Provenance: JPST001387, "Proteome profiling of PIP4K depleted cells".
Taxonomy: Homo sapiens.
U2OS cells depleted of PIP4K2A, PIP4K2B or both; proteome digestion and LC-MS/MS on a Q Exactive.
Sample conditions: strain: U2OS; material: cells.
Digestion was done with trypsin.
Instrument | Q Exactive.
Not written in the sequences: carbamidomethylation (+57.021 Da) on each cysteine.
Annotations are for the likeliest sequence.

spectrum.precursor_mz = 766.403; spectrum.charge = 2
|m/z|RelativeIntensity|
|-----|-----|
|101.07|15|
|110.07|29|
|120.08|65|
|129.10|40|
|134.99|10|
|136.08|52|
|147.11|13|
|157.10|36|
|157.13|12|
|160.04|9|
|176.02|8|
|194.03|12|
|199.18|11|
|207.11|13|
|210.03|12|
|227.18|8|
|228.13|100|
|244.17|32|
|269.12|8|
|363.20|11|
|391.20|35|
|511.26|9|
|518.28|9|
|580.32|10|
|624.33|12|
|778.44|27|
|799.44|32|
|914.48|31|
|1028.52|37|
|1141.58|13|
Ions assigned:
147.11  y1
518.28  y4
914.48  y8
1028.52  y9
157.10  b1
228.13  b2
391.20  b3
129.10  a1
363.20  a3
136.08  imm. Y
Potential peptides:
* (+43.01)-LAYINPDLALEEK 85%
Calculated monoisotopic mass: 1530.7930 Da; Backbone bonds with an ion: 7 of 12; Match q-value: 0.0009; Order not shown by the fragments: P6-A9, L10-E12